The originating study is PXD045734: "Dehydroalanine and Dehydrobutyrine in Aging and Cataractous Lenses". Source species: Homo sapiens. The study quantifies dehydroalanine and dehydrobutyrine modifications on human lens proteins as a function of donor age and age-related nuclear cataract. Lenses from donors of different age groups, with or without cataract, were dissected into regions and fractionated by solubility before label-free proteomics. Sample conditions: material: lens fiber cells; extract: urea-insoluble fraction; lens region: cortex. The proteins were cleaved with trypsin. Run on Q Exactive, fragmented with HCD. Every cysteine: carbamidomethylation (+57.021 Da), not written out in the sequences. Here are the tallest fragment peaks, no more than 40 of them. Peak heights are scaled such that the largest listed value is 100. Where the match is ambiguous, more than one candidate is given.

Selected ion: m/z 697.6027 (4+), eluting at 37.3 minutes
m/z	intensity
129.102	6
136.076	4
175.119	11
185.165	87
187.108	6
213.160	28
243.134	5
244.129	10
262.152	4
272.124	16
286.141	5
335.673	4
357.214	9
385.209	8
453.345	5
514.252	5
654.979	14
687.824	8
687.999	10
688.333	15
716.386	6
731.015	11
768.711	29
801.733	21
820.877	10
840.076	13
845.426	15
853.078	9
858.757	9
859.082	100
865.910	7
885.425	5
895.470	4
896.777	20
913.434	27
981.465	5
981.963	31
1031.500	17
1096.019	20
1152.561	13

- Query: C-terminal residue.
  R, that is, arginine.

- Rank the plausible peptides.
  VLGDVIEVHGKHEERQ[+0.9840]DEHGFISR [90%]

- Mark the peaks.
  859.082	y22+++
185.165	a2
981.963	y16++
768.711	y19+++
213.160	b2
913.434	y15++
801.733	y20+++
896.777	y23+++
1096.019	y18++
1031.500	y17++
272.124	internal GDV
845.426	y7
688.333	y17+++ isotope
654.979	y16+++
840.076	y21+++
1152.561	y19++
175.119	y1
731.015	y18+++
687.999	y17+++
820.877	y13++
357.214	a4
385.209	b4
687.824	y11++
716.386	y6
286.141	internal LGD
243.134	internal IE
262.152	y2

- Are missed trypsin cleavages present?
  Missed sites: 2, after K11 and R15.